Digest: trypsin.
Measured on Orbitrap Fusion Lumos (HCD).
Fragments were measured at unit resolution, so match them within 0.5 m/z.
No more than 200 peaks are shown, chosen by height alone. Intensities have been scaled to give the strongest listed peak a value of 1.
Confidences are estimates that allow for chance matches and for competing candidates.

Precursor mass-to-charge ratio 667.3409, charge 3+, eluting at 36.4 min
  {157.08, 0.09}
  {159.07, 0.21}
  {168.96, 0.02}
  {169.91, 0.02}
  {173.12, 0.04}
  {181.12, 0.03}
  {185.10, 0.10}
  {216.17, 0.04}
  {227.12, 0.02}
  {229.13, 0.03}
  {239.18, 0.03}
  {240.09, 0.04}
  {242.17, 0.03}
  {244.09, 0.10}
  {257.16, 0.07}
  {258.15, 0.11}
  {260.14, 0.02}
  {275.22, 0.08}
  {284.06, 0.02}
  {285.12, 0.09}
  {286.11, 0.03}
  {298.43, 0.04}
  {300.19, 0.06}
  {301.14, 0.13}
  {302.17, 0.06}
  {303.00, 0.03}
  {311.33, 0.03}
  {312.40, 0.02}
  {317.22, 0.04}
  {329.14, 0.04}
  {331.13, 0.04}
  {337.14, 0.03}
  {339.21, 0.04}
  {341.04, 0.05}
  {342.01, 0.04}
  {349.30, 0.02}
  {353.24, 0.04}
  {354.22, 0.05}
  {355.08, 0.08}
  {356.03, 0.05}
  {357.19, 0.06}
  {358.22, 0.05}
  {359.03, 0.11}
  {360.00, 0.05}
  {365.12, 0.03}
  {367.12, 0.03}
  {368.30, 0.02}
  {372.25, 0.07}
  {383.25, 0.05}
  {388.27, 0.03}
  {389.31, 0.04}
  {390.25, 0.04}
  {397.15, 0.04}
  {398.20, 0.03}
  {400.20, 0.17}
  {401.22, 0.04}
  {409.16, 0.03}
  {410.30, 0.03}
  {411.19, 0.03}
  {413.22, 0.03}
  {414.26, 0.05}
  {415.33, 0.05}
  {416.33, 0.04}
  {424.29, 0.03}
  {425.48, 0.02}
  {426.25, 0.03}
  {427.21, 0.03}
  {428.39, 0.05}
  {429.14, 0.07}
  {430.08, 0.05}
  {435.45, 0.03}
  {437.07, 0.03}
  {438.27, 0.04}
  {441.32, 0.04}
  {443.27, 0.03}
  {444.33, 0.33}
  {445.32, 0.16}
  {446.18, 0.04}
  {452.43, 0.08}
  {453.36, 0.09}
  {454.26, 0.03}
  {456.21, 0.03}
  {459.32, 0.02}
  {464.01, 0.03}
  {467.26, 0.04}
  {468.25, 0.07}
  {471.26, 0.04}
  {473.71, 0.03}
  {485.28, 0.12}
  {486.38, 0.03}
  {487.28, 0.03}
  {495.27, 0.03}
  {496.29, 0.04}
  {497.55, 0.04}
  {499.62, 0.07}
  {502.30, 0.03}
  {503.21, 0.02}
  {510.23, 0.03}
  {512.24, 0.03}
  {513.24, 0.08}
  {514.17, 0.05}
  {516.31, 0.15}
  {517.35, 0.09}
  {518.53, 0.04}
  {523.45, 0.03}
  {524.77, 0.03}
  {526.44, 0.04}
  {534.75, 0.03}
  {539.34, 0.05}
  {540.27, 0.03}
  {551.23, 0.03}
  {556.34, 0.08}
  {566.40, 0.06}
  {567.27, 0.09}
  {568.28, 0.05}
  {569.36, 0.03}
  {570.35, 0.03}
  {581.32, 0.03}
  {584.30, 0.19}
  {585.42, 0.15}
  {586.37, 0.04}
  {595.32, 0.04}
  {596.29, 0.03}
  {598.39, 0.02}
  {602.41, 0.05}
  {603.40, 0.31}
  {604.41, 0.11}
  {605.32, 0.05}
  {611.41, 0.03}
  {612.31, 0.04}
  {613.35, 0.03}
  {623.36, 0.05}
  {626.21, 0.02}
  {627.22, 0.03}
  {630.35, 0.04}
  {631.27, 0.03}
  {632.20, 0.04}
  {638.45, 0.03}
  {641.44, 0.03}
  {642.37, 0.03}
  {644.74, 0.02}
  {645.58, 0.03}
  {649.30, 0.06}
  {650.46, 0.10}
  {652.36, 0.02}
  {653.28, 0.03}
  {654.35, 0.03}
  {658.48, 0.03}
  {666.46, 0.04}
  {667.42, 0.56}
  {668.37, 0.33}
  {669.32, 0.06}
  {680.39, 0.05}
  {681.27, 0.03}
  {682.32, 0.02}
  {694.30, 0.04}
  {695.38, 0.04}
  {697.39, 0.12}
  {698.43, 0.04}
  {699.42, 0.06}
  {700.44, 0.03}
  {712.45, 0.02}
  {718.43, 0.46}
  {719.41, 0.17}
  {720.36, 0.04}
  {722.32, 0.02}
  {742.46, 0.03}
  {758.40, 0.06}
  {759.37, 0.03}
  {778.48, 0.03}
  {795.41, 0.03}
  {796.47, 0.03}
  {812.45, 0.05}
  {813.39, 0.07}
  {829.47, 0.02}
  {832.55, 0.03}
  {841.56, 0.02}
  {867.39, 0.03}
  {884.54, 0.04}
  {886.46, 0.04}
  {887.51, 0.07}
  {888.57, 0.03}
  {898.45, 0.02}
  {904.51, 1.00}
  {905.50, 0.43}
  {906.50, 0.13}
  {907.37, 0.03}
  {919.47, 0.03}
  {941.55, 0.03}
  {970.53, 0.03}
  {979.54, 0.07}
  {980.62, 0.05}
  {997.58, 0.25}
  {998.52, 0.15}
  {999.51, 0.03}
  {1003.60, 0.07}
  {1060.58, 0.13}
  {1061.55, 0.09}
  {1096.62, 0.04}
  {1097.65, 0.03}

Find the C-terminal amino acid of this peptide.
K (lysine).

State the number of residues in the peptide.
19 amino acid residues.

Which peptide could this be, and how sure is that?
ALDQGVIDQGVWDSAGLQK
Estimated confidence: high, 99%

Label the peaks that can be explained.
y2 (275.22), y3 (388.27), y4 (445.32), y5 (516.31), y6 (603.40), y7 (718.43), y8 (904.51), y9 (1003.60), y10 (1060.58), b2 (185.10), b3 (300.19), b5 (485.28), b6 (584.30), b7 (697.39), b8 (812.45), b10 (997.58), b11 (1096.62), y2-NH3 (258.15), b6-NH3 (567.27), a2 (157.08), immonium W (159.07), y4 M+1 (446.18), b5 M+1 (486.38), y6 M+1 (604.41), b7 M+1 (698.43), y7 M+1 (719.41), y8 M+1 (905.50), b10 M+1 (998.52), y10 M+1 (1061.55), b11 M+1 (1097.65)

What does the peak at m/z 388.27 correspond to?
What appears at m/z 388.27 is y3, namely the last 3 residues (LQK), charge 1+.

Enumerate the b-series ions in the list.
b2, b3, b5, b6, b7, b8, b10 and b11.